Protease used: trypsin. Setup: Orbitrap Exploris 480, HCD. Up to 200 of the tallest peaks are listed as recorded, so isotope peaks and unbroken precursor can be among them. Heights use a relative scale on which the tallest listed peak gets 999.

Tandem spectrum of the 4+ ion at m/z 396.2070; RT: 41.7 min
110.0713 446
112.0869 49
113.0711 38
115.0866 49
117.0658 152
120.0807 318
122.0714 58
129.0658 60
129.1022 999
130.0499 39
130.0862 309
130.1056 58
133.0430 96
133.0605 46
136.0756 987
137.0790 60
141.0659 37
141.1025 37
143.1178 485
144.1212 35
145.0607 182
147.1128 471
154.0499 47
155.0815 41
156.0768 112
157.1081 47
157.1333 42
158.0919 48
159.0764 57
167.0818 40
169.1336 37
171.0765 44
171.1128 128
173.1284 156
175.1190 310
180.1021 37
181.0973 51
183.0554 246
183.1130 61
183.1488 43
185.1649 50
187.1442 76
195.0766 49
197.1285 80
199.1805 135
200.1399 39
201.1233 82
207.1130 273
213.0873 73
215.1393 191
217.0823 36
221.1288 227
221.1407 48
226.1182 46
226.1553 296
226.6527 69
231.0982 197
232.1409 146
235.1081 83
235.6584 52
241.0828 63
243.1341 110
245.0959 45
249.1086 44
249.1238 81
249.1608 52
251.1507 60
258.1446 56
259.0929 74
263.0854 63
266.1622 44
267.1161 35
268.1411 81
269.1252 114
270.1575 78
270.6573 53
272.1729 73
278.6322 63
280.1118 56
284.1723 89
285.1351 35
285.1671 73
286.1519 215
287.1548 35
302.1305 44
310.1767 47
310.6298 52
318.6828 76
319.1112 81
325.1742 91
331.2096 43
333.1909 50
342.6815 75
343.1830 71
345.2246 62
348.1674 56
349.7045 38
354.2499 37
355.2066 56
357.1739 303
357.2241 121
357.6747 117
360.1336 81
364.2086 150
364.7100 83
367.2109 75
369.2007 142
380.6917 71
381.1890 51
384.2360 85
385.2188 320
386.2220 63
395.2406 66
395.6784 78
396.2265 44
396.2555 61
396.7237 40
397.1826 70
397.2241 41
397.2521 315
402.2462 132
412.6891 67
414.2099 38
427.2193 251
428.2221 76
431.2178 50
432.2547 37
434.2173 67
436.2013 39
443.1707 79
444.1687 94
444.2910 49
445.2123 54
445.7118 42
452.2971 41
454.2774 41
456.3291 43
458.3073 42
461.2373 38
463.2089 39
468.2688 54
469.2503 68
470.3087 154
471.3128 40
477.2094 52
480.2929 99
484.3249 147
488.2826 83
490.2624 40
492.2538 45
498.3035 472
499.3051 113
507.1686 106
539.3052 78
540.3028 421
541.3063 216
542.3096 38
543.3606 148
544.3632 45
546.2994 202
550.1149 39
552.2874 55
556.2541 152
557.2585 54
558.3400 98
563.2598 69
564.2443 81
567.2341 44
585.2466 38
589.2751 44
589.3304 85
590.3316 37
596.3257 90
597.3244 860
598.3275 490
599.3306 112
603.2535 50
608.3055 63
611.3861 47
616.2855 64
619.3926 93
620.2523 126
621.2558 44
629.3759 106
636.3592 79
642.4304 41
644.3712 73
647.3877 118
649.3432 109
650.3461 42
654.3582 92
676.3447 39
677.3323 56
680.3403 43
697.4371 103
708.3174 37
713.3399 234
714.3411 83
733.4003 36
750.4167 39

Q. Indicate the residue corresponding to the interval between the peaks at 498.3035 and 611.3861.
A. The difference is 113.0826, which corresponds to leucine or isoleucine (L/I), residue mass 113.0841.

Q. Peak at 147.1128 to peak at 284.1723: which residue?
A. The interval measures 137.0595 and matches histidine (H), residue mass 137.0589.

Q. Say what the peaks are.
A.
mz,ion
147.1128,y1
284.1723,y2
469.2503,y4
616.2855,y5
713.3399,y6
357.1739,y6(2+)
286.1519,b2
385.2188,b3
498.3035,b4
611.3861,b5
129.1022,y1-H2O
130.0862,y1-NH3
266.1622,y2-H2O
552.2874,y5-CH4SO
649.3432,y6-CH4SO
325.1742,y6-CH4SO(2+)
412.6891,y7-H2O(2+)
477.2094,y8-H2O(2+)
268.1411,b2-H2O
269.1252,b2-NH3
367.2109,b3-H2O
480.2929,b4-H2O
357.2241,a3
470.3087,a4
567.2341,int. PM(ox)ANH
110.0713,imm H
112.0869,imm R-NH3
130.1056,y1-H2O 13C
287.1548,b2 13C
357.6747,y6(2+) 13C
386.2220,b3 13C
471.3128,a4 13C
499.3051,b4 13C
650.3461,y6-CH4SO 13C
714.3411,y6 13C

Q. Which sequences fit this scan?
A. ERVIIEEPM(ox)ANHK
Posterior probability: 99%
Could also be: none